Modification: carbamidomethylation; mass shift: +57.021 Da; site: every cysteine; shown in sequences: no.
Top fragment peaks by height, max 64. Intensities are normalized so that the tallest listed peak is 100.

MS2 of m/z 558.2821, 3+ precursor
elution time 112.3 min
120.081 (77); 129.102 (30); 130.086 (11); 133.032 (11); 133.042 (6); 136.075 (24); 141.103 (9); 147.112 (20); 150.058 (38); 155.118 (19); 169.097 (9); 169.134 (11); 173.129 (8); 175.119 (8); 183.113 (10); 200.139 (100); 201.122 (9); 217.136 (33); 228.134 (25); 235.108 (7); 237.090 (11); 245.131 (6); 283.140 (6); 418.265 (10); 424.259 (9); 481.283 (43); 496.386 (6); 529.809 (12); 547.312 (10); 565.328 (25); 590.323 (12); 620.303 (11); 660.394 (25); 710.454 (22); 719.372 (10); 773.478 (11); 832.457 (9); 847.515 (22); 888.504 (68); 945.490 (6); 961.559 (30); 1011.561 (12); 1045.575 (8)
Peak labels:
* 150.058 = y1+ +M
* 237.090 = y2+ +S
* 710.454 = b6+
* 847.515 = b7+ +H
* 424.259 = b7++
* 961.559 = b8+ +N
* 481.283 = b8++
* 529.809 = b9++ +P
* 565.328 = b10++ +A
* 120.081 = b2-NH3++
* 283.140 = int. NPA
* 133.042 = imm(C(cam))
Hits:
1. VRVELLHNPAFCSM	99%
Monoisotopic mass: 1671.8225 Da; Matched intensity: 36%; Bonds covered: 7 of 13; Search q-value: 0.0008; Peptide ends: one end was not made by the enzyme; Stretches of unproven order: V1-L6, F11-C12

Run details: Enzyme used for proteolysis: trypsin. Mass spectrometer used: Q Exactive Plus.